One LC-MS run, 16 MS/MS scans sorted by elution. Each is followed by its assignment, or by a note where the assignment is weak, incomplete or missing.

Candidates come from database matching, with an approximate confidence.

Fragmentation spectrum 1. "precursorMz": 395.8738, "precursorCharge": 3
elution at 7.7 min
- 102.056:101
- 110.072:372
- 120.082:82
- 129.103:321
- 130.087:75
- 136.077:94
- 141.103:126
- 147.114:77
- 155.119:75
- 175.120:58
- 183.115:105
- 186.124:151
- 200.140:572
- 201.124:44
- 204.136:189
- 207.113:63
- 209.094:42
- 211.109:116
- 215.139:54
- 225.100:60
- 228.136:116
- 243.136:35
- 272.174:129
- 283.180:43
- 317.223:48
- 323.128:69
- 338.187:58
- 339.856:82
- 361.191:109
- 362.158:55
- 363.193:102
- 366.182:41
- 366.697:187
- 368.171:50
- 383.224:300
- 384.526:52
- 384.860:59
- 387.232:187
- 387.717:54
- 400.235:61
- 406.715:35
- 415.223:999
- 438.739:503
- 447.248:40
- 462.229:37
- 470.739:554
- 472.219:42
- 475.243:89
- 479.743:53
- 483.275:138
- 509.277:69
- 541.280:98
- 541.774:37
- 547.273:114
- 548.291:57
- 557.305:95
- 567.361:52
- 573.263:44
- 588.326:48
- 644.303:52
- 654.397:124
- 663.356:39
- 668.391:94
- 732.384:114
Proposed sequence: NIEPGKM(ox)QPR
Certainty: 99%
Formula: C49H84N16O16S
Calculated mass: 1184.5972 Da
Matched intensity: 47%
Backbone bonds with an ion: 8 of 9
Labelled peaks: 102.056 (E immonium), 175.120 (y(1)), 200.140 (a(2)), 211.109 (b(2)-NH3), 228.136 (b(2)), 272.174 (y(2)), 283.180 (int(PGK)), 338.187 (y(5)^2), 366.697 (y(6)^2), 383.224 (y(7)-CH4SO^2), 400.235 (y(3)), 406.715 (y(7)-NH3^2), 415.223 (y(7)^2), 470.739 (y(8)-H2O^2), 479.743 (y(8)^2), 483.275 (y(4)-CH4SO), 547.273 (y(4)), 668.391 (y(6)-CH4SO), 732.384 (y(6))

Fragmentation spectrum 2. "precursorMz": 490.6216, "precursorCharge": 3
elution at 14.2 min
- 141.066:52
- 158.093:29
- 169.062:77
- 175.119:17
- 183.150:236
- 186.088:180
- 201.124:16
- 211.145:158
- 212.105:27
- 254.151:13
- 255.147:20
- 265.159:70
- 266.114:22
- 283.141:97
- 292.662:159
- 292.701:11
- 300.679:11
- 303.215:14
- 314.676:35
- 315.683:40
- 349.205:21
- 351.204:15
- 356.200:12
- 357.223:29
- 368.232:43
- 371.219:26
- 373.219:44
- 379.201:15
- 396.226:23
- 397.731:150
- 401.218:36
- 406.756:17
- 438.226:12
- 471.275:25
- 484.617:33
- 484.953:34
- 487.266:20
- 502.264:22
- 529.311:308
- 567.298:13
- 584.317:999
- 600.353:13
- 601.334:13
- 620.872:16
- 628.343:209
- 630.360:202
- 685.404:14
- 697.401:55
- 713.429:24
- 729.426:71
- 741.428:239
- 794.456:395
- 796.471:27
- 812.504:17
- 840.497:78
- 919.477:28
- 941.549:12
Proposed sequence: TQRLEIVTPERK
Certainty: 99%
Formula: C63H112N20O20
Calculated mass: 1468.8362 Da
Matched intensity: 33%
Backbone bonds with an ion: 6 of 11
Labelled peaks: 201.124 (int(VT)), 212.105 (b(2)-H2O), 265.159 (y(4)^2), 303.215 (y(2)), 314.676 (b(5)^2), 315.683 (y(5)^2), 371.219 (b(6)^2), 471.275 (b(8)^2), 484.617 (prec-H2O^3), 484.953 (prec-H2O^3 13C), 529.311 (y(4)), 600.353 (a(5)), 620.872 (y(10)^2), 628.343 (b(5)), 630.360 (y(5)), 713.429 (a(6)), 729.426 (y(6)), 741.428 (b(6)), 812.504 (a(7)), 840.497 (b(7)), 941.549 (b(8))
Likely also present: ANPLPNPTR, charge 2, m/z 490.27; its peaks: 175.119 (y(1)), 186.088 (b(2)), 283.141 (b(3)), 373.219 (y(3)), 396.226 (b(4)), 487.266 (y(4)), 584.317 (y(5)), 697.401 (y(6)), 794.456 (y(7))

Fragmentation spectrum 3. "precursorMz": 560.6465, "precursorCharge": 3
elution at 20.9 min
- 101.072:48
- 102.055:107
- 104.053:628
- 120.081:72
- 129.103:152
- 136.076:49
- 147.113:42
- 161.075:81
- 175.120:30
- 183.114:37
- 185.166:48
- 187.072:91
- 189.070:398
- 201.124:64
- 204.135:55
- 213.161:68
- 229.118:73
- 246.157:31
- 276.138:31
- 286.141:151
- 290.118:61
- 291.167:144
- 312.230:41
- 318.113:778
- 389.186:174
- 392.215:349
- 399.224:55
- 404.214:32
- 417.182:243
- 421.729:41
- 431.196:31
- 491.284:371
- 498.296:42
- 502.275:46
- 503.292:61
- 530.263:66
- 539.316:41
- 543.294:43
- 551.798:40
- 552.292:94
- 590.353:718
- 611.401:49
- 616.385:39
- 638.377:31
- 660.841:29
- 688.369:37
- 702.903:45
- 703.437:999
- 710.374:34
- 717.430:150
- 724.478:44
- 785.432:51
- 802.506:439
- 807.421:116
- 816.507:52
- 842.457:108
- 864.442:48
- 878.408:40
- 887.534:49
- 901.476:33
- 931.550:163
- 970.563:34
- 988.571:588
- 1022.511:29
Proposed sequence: M(ox)KELFQAVTIKEAR
Certainty: 90%
Formula: C74H126N20O22S
Calculated mass: 1678.9076 Da
Matched intensity: 16%
Backbone bonds with an ion: 9 of 13
Labelled peaks: 101.072 (Q immonium), 102.055 (E immonium), 104.053 (M immonium), 120.081 (F immonium), 175.120 (y(1)), 246.157 (y(2)), 276.138 (b(2)), 503.292 (y(4)), 539.316 (prec-CH4SO^3), 616.385 (y(5)), 638.377 (y(11)^2), 702.903 (y(12)^2), 717.430 (y(6)), 816.507 (y(7)), 864.442 (b(7)), 887.534 (y(8))
Likely also present: MGEVIVVTSGK, charge 2, m/z 560.31; its peaks: 147.113 (y(1)), 189.070 (b(2)), 204.135 (y(2)), 291.167 (y(3)), 318.113 (b(3)), 392.215 (y(4)), 417.182 (b(4)), 491.284 (y(5)), 530.263 (b(5)), 590.353 (y(6)), 703.437 (y(7)), 802.506 (y(8)), 931.550 (y(9)), 988.571 (y(10))

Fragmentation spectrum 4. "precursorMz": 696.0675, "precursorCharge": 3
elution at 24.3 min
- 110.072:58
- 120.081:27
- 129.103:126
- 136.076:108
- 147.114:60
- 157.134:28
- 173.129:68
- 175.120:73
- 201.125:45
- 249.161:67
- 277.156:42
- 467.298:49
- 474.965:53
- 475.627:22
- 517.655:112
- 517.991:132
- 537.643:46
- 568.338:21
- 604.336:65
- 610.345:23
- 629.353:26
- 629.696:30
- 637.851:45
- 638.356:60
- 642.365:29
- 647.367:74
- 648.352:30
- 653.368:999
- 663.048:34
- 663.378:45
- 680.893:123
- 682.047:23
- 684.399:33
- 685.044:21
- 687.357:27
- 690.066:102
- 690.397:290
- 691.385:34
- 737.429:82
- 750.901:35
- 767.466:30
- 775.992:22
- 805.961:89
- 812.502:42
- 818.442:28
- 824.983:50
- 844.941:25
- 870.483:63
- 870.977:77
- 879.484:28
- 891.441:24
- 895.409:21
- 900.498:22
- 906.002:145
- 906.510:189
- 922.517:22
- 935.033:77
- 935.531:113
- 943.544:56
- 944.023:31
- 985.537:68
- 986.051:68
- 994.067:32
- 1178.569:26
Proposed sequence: VTGYDELLARRPELAVRK
Certainty: 90%
Formula: C92H156N28O27
Calculated mass: 2085.1695 Da
Matched intensity: 36%
Backbone bonds with an ion: 7 of 17
Labelled peaks: 129.103 (y(1)-H2O), 136.076 (Y immonium), 147.114 (y(1)), 173.129 (a(2)), 201.125 (b(2)), 637.851 (b(11)^2), 638.356 (b(11)^2 13C), 663.048 (y(17)^3), 663.378 (y(17)^3 13C), 690.066 (prec-H2O^3), 690.397 (prec-NH3^3), 750.901 (b(13)^2), 767.466 (y(13)-NH3^2), 775.992 (y(13)^2), 812.502 (y(7)), 824.983 (y(14)-NH3^2), 891.441 (b(8)), 906.510 (y(15)-NH3^2), 935.033 (y(16)-NH3^2), 935.531 (y(16)-NH3^2 13C), 943.544 (y(16)^2), 985.537 (y(17)-NH3^2), 994.067 (y(17)^2)

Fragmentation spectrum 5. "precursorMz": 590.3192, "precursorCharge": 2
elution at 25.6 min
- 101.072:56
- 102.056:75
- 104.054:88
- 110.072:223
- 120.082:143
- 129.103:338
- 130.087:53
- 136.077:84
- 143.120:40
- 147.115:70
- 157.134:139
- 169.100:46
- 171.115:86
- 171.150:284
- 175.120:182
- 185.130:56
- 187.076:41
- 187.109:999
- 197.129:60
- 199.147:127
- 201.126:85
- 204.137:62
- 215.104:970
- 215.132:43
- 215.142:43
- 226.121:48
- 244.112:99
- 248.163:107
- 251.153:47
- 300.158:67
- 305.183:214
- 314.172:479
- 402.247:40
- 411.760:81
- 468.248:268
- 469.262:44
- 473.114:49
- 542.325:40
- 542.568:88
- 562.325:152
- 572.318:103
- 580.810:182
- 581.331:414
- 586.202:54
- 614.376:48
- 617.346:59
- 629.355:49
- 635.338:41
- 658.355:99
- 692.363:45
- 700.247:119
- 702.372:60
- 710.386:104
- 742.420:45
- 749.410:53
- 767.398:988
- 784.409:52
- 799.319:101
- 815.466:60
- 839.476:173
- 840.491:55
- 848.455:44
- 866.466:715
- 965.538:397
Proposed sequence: DVVVGEIYTGK
Certainty: 99%
Formula: C53H86N12O18
Calculated mass: 1178.6183 Da
Matched intensity: 65%
Backbone bonds with an ion: 8 of 10
Labelled peaks: 102.056 (E immonium), 129.103 (y(1)-H2O), 130.087 (y(1)-NH3), 136.077 (Y immonium), 147.115 (y(1)), 171.150 (int(VV-CO)), 187.109 (a(2)), 199.147 (int(VV)), 204.137 (y(2)), 215.104 (b(2)), 300.158 (int(GEI)), 305.183 (y(3)), 314.172 (b(3)), 468.248 (y(4)), 581.331 (y(5)), 692.363 (y(6)-H2O), 767.398 (y(7)), 848.455 (y(8)-H2O), 866.466 (y(8)), 965.538 (y(9))

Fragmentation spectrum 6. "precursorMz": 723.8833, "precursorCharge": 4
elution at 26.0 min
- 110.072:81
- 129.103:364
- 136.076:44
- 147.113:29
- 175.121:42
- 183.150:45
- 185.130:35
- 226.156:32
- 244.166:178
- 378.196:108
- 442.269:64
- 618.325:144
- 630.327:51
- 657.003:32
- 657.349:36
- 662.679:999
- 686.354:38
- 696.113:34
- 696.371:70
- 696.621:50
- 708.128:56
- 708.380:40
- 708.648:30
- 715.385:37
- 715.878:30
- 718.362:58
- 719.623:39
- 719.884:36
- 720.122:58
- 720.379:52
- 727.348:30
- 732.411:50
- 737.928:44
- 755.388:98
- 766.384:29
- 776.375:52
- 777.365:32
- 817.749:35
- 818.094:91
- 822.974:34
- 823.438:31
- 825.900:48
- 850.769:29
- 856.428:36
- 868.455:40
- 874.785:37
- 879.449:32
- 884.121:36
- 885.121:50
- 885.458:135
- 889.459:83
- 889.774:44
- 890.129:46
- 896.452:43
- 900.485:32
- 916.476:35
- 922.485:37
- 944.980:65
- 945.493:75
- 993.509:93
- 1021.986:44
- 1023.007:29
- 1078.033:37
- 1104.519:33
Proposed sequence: KVVDPAKIDYLVVNHVEM(ox)DHSGSVPK
Certainty: 90%
Formula: C128H206N34O40S
Calculated mass: 2891.4851 Da
Matched intensity: 23%
Backbone bonds with an ion: 7 of 25
Labelled peaks: 110.072 (H immonium), 129.103 (y(1)-H2O), 136.076 (Y immonium), 147.113 (y(1)), 226.156 (y(2)-H2O), 244.166 (y(2)), 442.269 (b(4)), 719.623 (prec-NH3^4), 776.375 (y(14)^2), 817.749 (y(22)^3), 825.900 (y(15)^2), 850.769 (b(23)^3), 1078.033 (y(19)^2)

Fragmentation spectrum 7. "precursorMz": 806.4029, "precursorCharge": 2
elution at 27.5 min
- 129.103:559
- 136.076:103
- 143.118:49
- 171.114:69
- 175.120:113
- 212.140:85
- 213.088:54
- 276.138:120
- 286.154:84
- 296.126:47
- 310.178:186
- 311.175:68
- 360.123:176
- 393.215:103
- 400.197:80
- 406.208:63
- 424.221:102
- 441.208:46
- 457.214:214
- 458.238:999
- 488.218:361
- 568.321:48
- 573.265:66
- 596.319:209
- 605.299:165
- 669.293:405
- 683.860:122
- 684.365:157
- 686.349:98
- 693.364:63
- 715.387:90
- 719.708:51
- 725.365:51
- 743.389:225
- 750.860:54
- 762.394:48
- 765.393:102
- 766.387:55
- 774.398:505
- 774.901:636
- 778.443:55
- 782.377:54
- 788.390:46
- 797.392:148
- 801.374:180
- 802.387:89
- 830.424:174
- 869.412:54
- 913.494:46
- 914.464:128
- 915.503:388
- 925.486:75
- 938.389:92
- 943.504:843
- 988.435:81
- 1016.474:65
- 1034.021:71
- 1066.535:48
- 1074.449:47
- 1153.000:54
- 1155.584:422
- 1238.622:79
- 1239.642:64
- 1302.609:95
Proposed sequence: ERNPVFSLPDM(ox)KY
Certainty: 99%
Formula: C72H110N18O22S
Calculated mass: 1610.7763 Da
Matched intensity: 55%
Backbone bonds with an ion: 8 of 12
Labelled peaks: 136.076 (Y immonium), 286.154 (b(2)), 310.178 (y(2)), 311.175 (int(NPV)), 360.123 (int(PDM(ox))), 393.215 (y(3)-CH4SO), 400.197 (b(3)), 457.214 (y(3)), 488.218 (int(PDM(ox)K)), 568.321 (a(5)), 596.319 (b(5)), 605.299 (y(5)-CH4SO), 669.293 (y(5)), 743.389 (b(6)), 774.398 (prec-CH4SO^2), 774.901 (prec-CH4SO^2 13C), 782.377 (y(6)), 797.392 (prec-H2O^2), 830.424 (b(7)), 869.412 (y(7)), 925.486 (b(8)-H2O), 943.504 (b(8)), 1016.474 (y(8)), 1155.584 (b(10)), 1238.622 (b(11)-CH4SO), 1302.609 (b(11))

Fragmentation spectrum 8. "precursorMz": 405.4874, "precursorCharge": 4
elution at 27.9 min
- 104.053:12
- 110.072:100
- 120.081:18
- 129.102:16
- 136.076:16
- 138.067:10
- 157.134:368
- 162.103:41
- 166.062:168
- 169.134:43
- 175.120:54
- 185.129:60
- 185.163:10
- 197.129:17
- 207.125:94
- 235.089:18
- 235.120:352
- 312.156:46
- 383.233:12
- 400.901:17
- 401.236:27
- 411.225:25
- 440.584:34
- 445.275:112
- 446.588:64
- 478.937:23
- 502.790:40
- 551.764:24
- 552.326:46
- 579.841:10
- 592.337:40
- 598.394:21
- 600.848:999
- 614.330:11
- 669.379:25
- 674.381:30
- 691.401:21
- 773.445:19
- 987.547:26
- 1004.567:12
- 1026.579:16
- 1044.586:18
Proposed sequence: AIPHPVDVVNVFRR
Certainty: 99%
Formula: C74H119N23O18
Calculated mass: 1617.9103 Da
Matched intensity: 86%
Backbone bonds with an ion: 8 of 13
Labelled peaks: 110.072 (H immonium), 120.081 (F immonium), 157.134 (a(2)), 169.134 (int(PV-CO)), 175.120 (y(1)), 185.129 (b(2)), 197.129 (int(PV)), 207.125 (int(PH-CO)), 235.120 (int(PH)), 312.156 (int(PVD)), 400.901 (y(10)^3), 401.236 (b(4)-H2O), 411.225 (int(PVDV)), 445.275 (y(7)^2), 446.588 (y(11)^3), 478.937 (y(12)^3), 502.790 (y(8)^2), 552.326 (y(9)^2), 592.337 (y(10)-NH3^2), 600.848 (y(10)^2), 669.379 (y(11)^2), 674.381 (y(5)-NH3), 691.401 (y(5)), 773.445 (y(6)-NH3), 987.547 (y(8)-NH3), 1004.567 (y(8))

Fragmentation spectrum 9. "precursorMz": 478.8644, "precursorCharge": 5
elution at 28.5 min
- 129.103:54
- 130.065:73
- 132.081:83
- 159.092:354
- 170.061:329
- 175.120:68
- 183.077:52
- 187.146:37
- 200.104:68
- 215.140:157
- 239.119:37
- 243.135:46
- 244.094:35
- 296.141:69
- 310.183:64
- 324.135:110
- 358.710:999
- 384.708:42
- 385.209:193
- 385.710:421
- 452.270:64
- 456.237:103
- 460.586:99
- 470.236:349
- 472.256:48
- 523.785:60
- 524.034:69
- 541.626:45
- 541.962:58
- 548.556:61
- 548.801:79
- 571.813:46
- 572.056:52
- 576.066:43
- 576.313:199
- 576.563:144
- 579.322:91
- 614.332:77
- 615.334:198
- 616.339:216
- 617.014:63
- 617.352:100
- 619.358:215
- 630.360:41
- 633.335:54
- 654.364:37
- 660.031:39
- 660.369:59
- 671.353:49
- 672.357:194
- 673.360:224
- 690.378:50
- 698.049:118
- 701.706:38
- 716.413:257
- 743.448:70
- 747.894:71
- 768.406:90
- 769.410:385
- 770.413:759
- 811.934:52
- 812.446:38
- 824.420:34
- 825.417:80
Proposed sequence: AQVNEILKDIGREYKGTSNVR
Certainty: 90%
Formula: C102H172N32O34
Calculated mass: 2389.2714 Da
Matched intensity: 15%
Backbone bonds with an ion: 11 of 20
Labelled peaks: 175.120 (y(1)), 183.077 (b(2)-NH3), 200.104 (b(2)), 460.586 (y(12)^3), 541.626 (y(14)^3), 541.962 (y(14)^3 13C), 576.313 (y(5)), 579.322 (y(15)^3), 617.014 (y(16)^3), 617.352 (y(16)^3 13C), 633.335 (y(6)), 660.031 (y(17)^3), 660.369 (y(17)^3 13C), 690.378 (y(12)^2), 698.049 (y(18)^3), 747.894 (y(13)^2), 811.934 (y(14)^2)

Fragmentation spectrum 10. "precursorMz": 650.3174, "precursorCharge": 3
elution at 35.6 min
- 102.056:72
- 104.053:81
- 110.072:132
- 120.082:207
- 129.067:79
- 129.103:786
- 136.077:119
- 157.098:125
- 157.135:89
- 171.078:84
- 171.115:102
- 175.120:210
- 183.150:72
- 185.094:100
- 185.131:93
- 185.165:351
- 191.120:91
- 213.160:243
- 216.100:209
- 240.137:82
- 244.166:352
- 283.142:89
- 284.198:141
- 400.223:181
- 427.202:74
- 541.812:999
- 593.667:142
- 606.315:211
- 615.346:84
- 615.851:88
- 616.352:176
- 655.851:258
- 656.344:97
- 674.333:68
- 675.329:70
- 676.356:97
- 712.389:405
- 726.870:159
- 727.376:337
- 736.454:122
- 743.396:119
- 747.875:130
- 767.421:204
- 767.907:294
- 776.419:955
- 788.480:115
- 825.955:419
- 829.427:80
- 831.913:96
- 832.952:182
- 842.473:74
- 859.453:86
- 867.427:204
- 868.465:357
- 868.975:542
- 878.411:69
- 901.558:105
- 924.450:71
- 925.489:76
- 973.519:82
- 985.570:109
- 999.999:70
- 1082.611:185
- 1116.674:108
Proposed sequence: TNAEETWKM(ox)VEQELPK
Certainty: 90%
Formula: C84H133N21O30S
Calculated mass: 1947.9248 Da
Matched intensity: 17%
Backbone bonds with an ion: 6 of 15
Labelled peaks: 102.056 (E immonium), 104.053 (M immonium), 129.103 (y(1)-H2O), 216.100 (b(2)), 244.166 (y(2)), 743.396 (y(6)), 831.913 (y(13)^2), 842.473 (y(7)), 867.427 (y(14)^2), 924.450 (y(15)^2)

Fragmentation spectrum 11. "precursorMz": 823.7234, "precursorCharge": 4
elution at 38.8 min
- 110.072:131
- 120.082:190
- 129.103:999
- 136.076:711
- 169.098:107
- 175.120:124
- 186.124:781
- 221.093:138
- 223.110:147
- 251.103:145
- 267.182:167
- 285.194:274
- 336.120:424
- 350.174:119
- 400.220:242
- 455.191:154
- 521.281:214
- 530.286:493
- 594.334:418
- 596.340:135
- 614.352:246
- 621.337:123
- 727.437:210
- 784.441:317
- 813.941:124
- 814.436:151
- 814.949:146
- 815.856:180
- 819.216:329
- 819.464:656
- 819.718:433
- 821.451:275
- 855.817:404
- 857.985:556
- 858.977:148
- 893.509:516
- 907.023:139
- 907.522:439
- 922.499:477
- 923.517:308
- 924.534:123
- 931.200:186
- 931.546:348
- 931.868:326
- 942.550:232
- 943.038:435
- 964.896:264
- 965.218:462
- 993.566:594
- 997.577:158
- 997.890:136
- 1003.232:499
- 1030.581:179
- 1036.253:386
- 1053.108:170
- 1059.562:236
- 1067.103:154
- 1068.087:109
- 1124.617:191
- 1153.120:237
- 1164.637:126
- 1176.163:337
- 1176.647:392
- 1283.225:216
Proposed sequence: GKVDTLITIPNDRLLQVIDKHTSIVEAFR
Certainty: 90%
Formula: C147H247N41O44
Calculated mass: 3290.8351 Da
Matched intensity: 52%
Backbone bonds with an ion: 13 of 28
Labelled peaks: 110.072 (H immonium), 120.082 (F immonium), 169.098 (b(2)-NH3), 175.120 (y(1)), 186.124 (b(2)), 267.182 (b(3)-H2O), 285.194 (b(3)), 400.220 (b(4)), 521.281 (y(9)-H2O^2), 530.286 (y(9)^2), 594.334 (y(10)^2), 596.340 (b(6)-H2O), 614.352 (b(6)), 621.337 (y(5)), 727.437 (b(7)), 784.441 (y(20)^3), 819.216 (prec-H2O^4), 819.464 (prec-NH3^4), 819.718 (prec-NH3^4 13C), 821.451 (y(7)), 855.817 (y(22)^3), 893.509 (y(23)^3), 922.499 (y(8)), 924.534 (b(9)-NH3), 931.200 (y(24)^3), 964.896 (y(25)^3), 1003.232 (y(26)^3), 1036.253 (y(27)^3), 1053.108 (b(19)^2), 1059.562 (y(9)), 1176.163 (y(20)^2), 1283.225 (y(22)^2)

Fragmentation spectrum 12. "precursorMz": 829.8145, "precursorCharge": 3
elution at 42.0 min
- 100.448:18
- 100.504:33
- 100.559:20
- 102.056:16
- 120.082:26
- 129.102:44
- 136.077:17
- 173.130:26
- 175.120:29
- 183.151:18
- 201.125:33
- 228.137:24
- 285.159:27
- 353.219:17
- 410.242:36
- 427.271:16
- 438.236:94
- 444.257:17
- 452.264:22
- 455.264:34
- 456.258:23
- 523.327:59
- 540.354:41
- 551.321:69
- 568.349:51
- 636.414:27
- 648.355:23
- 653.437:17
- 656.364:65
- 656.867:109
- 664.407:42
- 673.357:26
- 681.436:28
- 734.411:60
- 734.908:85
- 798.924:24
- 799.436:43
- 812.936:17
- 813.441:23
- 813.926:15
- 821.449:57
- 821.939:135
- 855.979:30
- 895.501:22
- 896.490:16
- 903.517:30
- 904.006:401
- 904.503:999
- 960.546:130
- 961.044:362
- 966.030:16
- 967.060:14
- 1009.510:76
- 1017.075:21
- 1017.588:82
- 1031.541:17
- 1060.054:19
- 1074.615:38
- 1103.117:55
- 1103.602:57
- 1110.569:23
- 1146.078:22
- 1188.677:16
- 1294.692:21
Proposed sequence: LGLGNILPIEGVPPVDRPLAAYGR
Certainty: 90%
Formula: C114H187N31O31
Calculated mass: 2486.4009 Da
Matched intensity: 35%
Backbone bonds with an ion: 8 of 23
Labelled peaks: 102.056 (E immonium), 136.077 (Y immonium), 175.120 (y(1)), 228.137 (int(GLG)), 285.159 (int(LGN)), 353.219 (int(PLAA)), 427.271 (a(5)), 438.236 (b(5)-NH3), 452.264 (y(8)^2), 455.264 (b(5)), 540.354 (a(6)), 551.321 (b(6)-NH3), 568.349 (b(6)), 653.437 (a(7)), 656.364 (y(12)^2), 664.407 (b(7)-NH3), 681.436 (b(7)), 734.411 (y(14)^2), 734.908 (y(14)^2 13C), 798.924 (y(15)^2), 895.501 (y(17)-NH3^2), 903.517 (y(8)), 904.006 (y(17)^2), 960.546 (y(18)^2), 967.060 (b(19)-H2O^2), 1017.075 (y(19)^2), 1294.692 (y(12)-NH3)

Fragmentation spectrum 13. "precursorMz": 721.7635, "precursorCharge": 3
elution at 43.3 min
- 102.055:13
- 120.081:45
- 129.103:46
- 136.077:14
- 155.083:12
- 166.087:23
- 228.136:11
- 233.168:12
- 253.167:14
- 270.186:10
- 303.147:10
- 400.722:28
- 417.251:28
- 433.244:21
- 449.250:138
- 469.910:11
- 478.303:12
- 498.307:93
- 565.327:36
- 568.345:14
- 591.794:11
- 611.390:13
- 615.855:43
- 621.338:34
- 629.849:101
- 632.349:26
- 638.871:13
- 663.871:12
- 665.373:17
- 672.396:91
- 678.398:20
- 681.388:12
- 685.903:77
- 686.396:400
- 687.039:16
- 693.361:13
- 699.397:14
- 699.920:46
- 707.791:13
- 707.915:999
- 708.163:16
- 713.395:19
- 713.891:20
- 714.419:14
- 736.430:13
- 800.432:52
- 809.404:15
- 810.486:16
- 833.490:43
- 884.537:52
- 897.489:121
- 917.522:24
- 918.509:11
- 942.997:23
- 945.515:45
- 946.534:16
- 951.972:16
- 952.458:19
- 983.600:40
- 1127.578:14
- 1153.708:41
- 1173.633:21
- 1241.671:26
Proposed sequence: VGLPKFLEVIGLPPAPQM(ox)IK
Certainty: 90%
Formula: C103H171N23O25S
Calculated mass: 2162.2537 Da
Matched intensity: 22%
Backbone bonds with an ion: 7 of 19
Labelled peaks: 102.055 (E immonium), 120.081 (F immonium), 129.103 (a(2)), 270.186 (b(3)), 400.722 (y(7)^2), 417.251 (y(8)-CH4SO^2), 449.250 (y(8)^2), 478.303 (b(5)-NH3), 568.345 (b(11)-H2O^2), 632.349 (y(5)), 800.432 (y(7)), 833.490 (y(8)-CH4SO), 884.537 (b(8)), 897.489 (y(8)), 983.600 (b(9)), 1153.708 (b(11))

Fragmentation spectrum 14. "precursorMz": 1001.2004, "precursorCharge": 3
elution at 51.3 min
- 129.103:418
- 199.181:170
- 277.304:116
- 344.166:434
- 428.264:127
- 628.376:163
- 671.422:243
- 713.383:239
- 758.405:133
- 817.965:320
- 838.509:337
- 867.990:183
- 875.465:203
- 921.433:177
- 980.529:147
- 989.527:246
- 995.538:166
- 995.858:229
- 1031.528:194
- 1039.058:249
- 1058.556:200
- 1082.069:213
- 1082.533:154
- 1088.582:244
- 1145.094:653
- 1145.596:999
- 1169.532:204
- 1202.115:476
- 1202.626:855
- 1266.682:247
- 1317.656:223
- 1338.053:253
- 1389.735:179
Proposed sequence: LLDEKNPVDLDRLLVVTFTDAAAGEMR
Certainty: 60%
Competing matches: something unlisted, 40%
Labelled peaks: 199.181 (a(2)), 344.166 (y(7)-H2O^2), 713.383 (b(6)), 817.965 (b(14)^2), 875.465 (y(16)^2), 980.529 (y(18)-H2O^2), 989.527 (y(18)^2), 995.538 (prec-NH3^3), 1145.094 (y(21)^2), 1145.596 (y(21)^2 13C), 1169.532 (y(11)), 1202.115 (y(22)^2), 1202.626 (y(22)^2 13C)

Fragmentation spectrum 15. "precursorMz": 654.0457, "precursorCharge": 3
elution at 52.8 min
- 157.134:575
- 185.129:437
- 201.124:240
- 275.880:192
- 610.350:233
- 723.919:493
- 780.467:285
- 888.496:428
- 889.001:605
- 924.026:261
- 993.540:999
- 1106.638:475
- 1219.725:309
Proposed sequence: LATDIVQLIGEYVRLEK
Certainty: 90%
Formula: C89H150N22O27
Calculated mass: 1959.1041 Da
Matched intensity: 92%
Backbone bonds with an ion: 7 of 16
Labelled peaks: 157.134 (a(2)), 185.129 (b(2)), 610.350 (y(10)^2), 723.919 (y(12)^2), 780.467 (y(13)^2), 888.496 (y(15)^2), 889.001 (y(15)^2 13C), 924.026 (y(16)^2), 993.540 (y(8)), 1106.638 (y(9)), 1219.725 (y(10))

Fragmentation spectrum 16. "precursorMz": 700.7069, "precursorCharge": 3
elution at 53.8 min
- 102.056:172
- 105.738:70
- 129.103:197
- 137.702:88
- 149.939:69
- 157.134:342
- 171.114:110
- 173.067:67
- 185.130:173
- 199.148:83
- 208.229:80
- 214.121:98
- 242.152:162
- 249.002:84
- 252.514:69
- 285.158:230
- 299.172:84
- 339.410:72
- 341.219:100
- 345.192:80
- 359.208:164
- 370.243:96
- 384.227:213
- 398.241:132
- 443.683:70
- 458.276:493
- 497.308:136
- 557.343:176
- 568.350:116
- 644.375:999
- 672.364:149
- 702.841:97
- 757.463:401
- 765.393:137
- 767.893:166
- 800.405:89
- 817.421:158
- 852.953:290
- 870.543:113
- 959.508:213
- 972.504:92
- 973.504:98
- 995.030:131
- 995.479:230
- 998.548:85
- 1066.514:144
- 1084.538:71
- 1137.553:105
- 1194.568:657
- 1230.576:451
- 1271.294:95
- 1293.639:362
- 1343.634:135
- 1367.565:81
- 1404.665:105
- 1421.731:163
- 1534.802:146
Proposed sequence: (pyro)-QENGFKLTAEELLSVVSPR
Certainty: 90%
Formula: C93H150N24O31
Calculated mass: 2099.0899 Da
Matched intensity: 33%
Backbone bonds with an ion: 8 of 18
Labelled peaks: 102.056 (E immonium), 359.208 (y(3)), 458.276 (y(4)), 557.343 (y(5)), 644.375 (y(6)), 757.463 (y(7)), 800.405 (b(7)), 870.543 (y(8)), 995.030 (y(18)^2), 1230.576 (b(11)), 1343.634 (b(12))
Likely also present: LAGGVAVIQVGAATETEMKEK, charge 3, m/z 701.38; its peaks: 185.130 (b(2)), 242.152 (b(3)), 299.172 (b(4)), 398.241 (b(5)), 568.350 (b(7)), 995.479 (y(8)), 1066.514 (y(9)), 1137.553 (y(10)), 1194.568 (y(11)), 1293.639 (y(12))

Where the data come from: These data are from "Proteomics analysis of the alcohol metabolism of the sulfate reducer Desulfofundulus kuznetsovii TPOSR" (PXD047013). The biological material was derived from Desulfofundulus sp. TPOSR. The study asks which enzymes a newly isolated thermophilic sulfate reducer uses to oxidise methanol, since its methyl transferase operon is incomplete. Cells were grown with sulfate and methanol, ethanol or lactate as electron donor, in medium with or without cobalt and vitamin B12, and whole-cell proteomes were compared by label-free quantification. Sample details: strain: TPOSR (DSM 110707); genome: GCF_011393055.1; material: cells; treatment: lactate (20 mM) as electron donor; time: mid-exponential phase. Digestion enzyme: trypsin. Acquisition: HCD on Orbitrap Exploris 480.